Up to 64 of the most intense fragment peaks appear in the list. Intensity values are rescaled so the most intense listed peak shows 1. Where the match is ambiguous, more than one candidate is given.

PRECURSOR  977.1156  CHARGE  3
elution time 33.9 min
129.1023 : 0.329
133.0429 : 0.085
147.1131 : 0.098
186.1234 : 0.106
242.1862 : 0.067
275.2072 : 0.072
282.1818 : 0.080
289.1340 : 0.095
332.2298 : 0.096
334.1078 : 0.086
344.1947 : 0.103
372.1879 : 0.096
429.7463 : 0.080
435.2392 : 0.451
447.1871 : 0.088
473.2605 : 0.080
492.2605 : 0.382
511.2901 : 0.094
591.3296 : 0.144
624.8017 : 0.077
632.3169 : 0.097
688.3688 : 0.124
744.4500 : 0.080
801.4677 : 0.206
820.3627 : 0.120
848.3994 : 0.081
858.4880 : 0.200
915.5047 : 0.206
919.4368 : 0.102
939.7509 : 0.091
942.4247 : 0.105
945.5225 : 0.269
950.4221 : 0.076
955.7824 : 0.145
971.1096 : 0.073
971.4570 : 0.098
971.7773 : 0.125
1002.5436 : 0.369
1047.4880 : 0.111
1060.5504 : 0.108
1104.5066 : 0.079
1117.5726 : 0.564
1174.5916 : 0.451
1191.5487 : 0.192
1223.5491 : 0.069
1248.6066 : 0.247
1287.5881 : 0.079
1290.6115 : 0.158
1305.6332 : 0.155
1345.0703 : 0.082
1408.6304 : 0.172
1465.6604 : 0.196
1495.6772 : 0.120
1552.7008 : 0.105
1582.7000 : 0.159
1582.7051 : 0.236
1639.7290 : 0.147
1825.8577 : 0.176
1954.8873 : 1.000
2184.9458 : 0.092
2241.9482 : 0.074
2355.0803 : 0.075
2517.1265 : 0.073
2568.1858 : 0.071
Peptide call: IKDAM(ox)IC(cam)AGASGVSSC(cam)MGDSGGPLVC(cam)K(cam)K (0.70)
Peak assignments: y1-H2O (129.1023) | immonium C(cam) (133.0429) | y1 (147.1131) | b2 (242.1862) | y2 (332.2298) | internal DAM(ox) (334.1078) | y5-NH3++ (344.1947) | y7++ (429.7463) | y3 (492.2605) | b5-CH4SO (511.2901) | y4 (591.3296) | b6 (688.3688) | y6 (801.4677) | y15++ (820.3627) | b7 (848.3994) | y7 (858.4880) | y8 (915.5047) | b8 (919.4368) | precursor-CH4SO+++ (955.7824) | precursor-H2O+++ (971.1096) | y9 (1002.5436) | b10 (1047.4880) | y10 (1117.5726) | y11 (1174.5916) | b12 (1191.5487) | b13 (1290.6115) | y12 (1305.6332) | y27++ (1408.6304) | y13 (1465.6604) | y14 (1552.7008) | y15 (1639.7290) | y22 (2241.9482) | y23 (2355.0803)

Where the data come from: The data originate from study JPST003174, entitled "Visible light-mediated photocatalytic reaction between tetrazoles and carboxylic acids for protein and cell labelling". The study develops a visible light-driven photocatalytic conversion of tetrazoles into nitrile imines that react with carboxylic acids in water, used to label carboxylic acid residues in proteins. Purified model proteins (bovine serum albumin, aldolase, chymotrypsinogen, glutathione S-transferase) and a control versus probe-treated sample were analysed by mass spectrometry to identify labelled sites. enzyme=trypsin. Peptide fragmentation: HCD.